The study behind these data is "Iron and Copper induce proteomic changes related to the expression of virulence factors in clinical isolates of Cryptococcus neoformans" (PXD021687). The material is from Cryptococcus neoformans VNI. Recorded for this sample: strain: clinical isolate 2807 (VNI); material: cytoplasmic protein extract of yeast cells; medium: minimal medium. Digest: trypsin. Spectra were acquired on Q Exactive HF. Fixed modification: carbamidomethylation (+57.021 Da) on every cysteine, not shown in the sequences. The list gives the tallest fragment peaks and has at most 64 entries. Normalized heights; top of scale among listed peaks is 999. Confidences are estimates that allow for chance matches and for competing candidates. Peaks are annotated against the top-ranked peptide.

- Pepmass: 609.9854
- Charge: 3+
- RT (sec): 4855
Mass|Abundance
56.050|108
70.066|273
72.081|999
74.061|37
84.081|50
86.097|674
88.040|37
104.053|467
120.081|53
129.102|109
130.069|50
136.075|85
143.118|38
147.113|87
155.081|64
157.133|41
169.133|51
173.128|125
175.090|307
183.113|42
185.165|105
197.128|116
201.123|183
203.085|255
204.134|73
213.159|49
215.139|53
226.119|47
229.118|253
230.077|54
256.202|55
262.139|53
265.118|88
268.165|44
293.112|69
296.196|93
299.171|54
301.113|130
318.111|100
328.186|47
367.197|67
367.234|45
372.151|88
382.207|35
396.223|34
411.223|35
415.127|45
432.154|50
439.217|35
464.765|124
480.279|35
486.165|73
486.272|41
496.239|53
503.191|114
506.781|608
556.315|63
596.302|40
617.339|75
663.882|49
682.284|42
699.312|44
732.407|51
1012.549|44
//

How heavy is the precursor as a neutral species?
1826.934 Da = 3 × (m/z − 1.00728).

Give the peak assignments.
* 70.066 = P immonium
* 72.081 = V immonium
* 74.061 = y1^2+
* 84.081 = K-NH3 immonium
* 86.097 = L/I immonium
* 88.040 = D immonium
* 104.053 = M immonium
* 129.102 = y1-H2O
* 136.075 = Y immonium
* 147.113 = y1
* 155.081 = PG internal
* 169.133 = VP-CO internal
* 173.128 = TV-CO internal
* 175.090 = a2
* 183.113 = TV-H2O internal
* 197.128 = VP internal
* 201.123 = TV internal
* 203.085 = b2
* 204.134 = y2
* 215.139 = LT internal
* 226.119 = PGA internal
* 230.077 = DN internal
* 299.171 = NAL internal
* 301.113 = ADN internal
* 318.111 = b3
* 367.197 = y3
* 372.151 = ADNA internal
* 396.223 = PGAAV internal
* 415.127 = b4-NH3
* 432.154 = b4
* 480.279 = y4
* 486.165 = b5-NH3
* 503.191 = b5
* 506.781 = y10^2+
* 556.315 = y11^2+
* 617.339 = y5
* 699.312 = b7-H2O
* 1012.549 = y10

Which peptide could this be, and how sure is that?
MADNALTVPGAAVHLYGK
Match confidence: firm

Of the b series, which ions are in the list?
b2, b3, b4 and b5.

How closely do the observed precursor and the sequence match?
The calculated m/z comes out at 609.9856, for an error of -0.3 ppm.

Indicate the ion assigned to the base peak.
m/z 72.081 is assigned as V immonium, that is, the immonium ion of valine.

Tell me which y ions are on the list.
y1, y2, y3, y4, y5, y10 and y11.